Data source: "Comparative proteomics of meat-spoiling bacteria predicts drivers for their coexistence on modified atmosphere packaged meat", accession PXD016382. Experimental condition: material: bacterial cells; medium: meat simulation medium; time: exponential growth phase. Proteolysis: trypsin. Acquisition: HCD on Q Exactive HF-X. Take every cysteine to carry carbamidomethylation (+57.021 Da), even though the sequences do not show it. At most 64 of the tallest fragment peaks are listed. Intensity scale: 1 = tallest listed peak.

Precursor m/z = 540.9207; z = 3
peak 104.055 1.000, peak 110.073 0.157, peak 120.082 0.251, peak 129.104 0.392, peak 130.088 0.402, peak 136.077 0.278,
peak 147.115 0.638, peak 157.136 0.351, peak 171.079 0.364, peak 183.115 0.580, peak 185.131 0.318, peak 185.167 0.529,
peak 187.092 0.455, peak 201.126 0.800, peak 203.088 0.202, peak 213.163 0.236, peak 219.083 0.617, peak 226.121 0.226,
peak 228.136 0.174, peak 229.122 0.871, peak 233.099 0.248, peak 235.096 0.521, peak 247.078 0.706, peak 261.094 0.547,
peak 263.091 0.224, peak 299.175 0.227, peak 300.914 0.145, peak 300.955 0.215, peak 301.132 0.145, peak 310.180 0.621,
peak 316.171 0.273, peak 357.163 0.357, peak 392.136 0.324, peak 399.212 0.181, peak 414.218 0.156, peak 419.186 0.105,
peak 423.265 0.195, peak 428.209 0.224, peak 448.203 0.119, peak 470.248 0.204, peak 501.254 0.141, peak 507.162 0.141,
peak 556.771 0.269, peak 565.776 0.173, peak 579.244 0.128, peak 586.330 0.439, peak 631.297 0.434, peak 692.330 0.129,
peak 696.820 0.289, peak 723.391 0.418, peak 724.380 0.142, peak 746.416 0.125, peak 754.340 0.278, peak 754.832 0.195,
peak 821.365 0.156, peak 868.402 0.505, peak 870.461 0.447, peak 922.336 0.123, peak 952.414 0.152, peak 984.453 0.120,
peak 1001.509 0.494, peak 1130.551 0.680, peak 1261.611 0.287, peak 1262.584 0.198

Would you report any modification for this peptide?
No, nothing to report.

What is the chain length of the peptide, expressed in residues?
A total of 12 residues.

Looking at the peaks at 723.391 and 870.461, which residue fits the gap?
The gap equals 147.070 and corresponds to phenylalanine (F), which has a residue mass of 147.068.

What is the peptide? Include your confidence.
LDMMEMFHYLYK (high)

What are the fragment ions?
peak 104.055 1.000 [imm(M)], peak 110.073 0.157 [imm(H)], peak 120.082 0.251 [imm(F)], peak 129.104 0.392 [y1-H2O], peak 130.088 0.402 [y1-NH3], peak 136.077 0.278 [imm(Y)],
peak 147.115 0.638 [y1], peak 157.136 0.351 [none], peak 171.079 0.364 [none], peak 183.115 0.580 [none], peak 185.131 0.318 [none], peak 185.167 0.529 [none],
peak 187.092 0.455 [none], peak 201.126 0.800 [a2], peak 203.088 0.202 [none], peak 213.163 0.236 [none], peak 219.083 0.617 [internal DM-CO], peak 226.121 0.226 [none],
peak 228.136 0.174 [none], peak 229.122 0.871 [b2], peak 233.099 0.248 [internal ME-CO], peak 235.096 0.521 [internal MM-CO], peak 247.078 0.706 [internal DM], peak 261.094 0.547 [internal ME],
peak 263.091 0.224 [internal MM], peak 299.175 0.227 [none], peak 300.914 0.145 [none], peak 300.955 0.215 [none], peak 301.132 0.145 [internal HY], peak 310.180 0.621 [y2],
peak 316.171 0.273 [none], peak 357.163 0.357 [none], peak 392.136 0.324 [internal MME], peak 399.212 0.181 [none], peak 414.218 0.156 [internal HYL], peak 419.186 0.105 [none],
peak 423.265 0.195 [y3], peak 428.209 0.224 [none], peak 448.203 0.119 [internal FHY], peak 470.248 0.204 [none], peak 501.254 0.141 [y7++], peak 507.162 0.141 [internal DMME],
peak 556.771 0.269 [y8-H2O++], peak 565.776 0.173 [y8++], peak 579.244 0.128 [internal MFHY], peak 586.330 0.439 [y4], peak 631.297 0.434 [y9++], peak 692.330 0.129 [none],
peak 696.820 0.289 [y10++], peak 723.391 0.418 [y5], peak 724.380 0.142 [none], peak 746.416 0.125 [none], peak 754.340 0.278 [y11++], peak 754.832 0.195 [none],
peak 821.365 0.156 [none], peak 868.402 0.505 [none], peak 870.461 0.447 [y6], peak 922.336 0.123 [none], peak 952.414 0.152 [none], peak 984.453 0.120 [none],
peak 1001.509 0.494 [y7], peak 1130.551 0.680 [y8], peak 1261.611 0.287 [none], peak 1262.584 0.198 [none]

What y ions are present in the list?
y1, y2, y3, y4, y5, y6, y7, y8, y9, y10 and y11.

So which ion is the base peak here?
The annotation at m/z 104.055 is imm(M), which stands for the immonium ion of methionine.